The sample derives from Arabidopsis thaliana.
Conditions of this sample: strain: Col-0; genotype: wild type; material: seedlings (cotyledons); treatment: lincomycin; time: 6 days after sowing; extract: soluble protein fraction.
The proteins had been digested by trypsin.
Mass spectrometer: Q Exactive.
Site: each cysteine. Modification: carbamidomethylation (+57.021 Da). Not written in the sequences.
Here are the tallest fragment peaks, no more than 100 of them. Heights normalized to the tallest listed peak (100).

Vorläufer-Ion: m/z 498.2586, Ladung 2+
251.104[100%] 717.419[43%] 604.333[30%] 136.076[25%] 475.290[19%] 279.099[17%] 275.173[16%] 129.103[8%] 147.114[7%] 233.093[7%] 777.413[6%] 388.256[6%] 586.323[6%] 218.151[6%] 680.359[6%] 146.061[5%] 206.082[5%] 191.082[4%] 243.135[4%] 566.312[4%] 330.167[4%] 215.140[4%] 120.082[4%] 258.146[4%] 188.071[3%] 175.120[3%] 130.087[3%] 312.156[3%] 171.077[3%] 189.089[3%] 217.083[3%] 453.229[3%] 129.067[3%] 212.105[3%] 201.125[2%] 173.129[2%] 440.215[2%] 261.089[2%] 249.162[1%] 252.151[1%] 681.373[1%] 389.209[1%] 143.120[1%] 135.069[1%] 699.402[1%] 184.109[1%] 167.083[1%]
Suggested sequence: DYLESLGAK (confidence 0.99)
Modifications: none; Calculated mass: 994.4971 Da; Precursor error: +5.5 ppm; Backbone bonds with an ion: 7 of 8; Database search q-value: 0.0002; From protein: FAM10 family protein At4g22670 (At4g22670, Q93YR3); Residues: 33-41; Order not shown by the fragments: D1-Y2
Annotation:
int GA: 129.067
y1-H2O: 129.103
y1-NH3: 130.087
Imm-Y: 136.076
y1: 147.114
int ES-CO: 189.089
y2-NH3: 201.125
int LE-CO: 215.140
int ES: 217.083
y2: 218.151
int LE: 243.135
a2: 251.104
y3-NH3: 258.146
b2-H2O: 261.089
y3: 275.173
b2: 279.099
int LES-H2O: 312.156
int LES: 330.167
y4: 388.256
y5: 475.290
y6-H2O: 586.323
y6: 604.333
y7-H2O: 699.402
y7: 717.419